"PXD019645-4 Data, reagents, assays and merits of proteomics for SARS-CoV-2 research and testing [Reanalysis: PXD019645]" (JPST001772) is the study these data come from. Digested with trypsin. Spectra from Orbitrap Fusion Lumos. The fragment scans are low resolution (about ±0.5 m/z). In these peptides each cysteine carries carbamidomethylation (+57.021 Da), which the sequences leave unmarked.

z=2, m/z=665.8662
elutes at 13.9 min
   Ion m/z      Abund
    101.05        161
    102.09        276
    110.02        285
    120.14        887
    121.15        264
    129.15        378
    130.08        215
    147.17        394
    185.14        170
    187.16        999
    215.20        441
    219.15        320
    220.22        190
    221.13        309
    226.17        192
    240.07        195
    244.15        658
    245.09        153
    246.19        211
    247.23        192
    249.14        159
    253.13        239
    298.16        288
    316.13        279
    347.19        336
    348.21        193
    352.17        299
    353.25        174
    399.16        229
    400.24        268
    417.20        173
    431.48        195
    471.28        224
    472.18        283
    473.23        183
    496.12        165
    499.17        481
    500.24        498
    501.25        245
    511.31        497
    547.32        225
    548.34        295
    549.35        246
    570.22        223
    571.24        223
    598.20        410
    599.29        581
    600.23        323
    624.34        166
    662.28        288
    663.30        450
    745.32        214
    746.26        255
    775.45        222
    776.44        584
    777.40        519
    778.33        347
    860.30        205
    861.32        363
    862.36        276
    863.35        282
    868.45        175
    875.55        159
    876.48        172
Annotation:
147.17: y1 +K
244.15: y2 +P
511.31: y5 +PGI
624.34: y6 +I
868.45: y8 +ED
215.20: b2 +TL
316.13: b3 +T
129.15: y1-H2O
226.17: y2-H2O
298.16: b3-H2O
187.16: a2
120.14: imm(F)
Assignment: TLTFEDIPGIPK
Estimated confidence: 0.99
Not ruled out: nothing close
Modifications: none
Formula: C62H99N13O19
Precursor error: -0.1 ppm
Backbone bonds with an ion: 7 of 11
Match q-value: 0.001
Observed mass: 1329.718 Da